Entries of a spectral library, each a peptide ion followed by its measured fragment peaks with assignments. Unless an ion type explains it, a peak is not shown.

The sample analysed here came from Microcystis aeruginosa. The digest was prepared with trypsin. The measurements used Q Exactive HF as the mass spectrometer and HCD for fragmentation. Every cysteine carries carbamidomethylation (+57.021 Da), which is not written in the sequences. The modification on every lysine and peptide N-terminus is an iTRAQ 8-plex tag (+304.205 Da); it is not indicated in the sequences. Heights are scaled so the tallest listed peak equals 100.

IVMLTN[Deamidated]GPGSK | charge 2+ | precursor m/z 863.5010
- 305.21   34 tag ion
- 390.30   21 a1
- 418.29   100 b1
- 451.32   31 y1
- 517.36   41 b2
- 538.35   8 y2
- 648.40   29 b3
- 692.42   15 y4
- 749.44   63 y5
- 761.49   14 b4
- 844.53   6 b5-H2O
- 965.52   7 y7
- 977.56   15 b6
Confidence: confident, 99%

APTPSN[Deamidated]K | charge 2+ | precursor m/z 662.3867
- 305.21   21 tag ion
- 348.25   13 a1
- 376.25   100 b1
- 451.32   37 y1
- 566.34   5 y2
- 574.35   7 b3
- 653.38   5 y3
- 750.43   27 y4
- 948.53   23 y6
Confidence: confident, 99%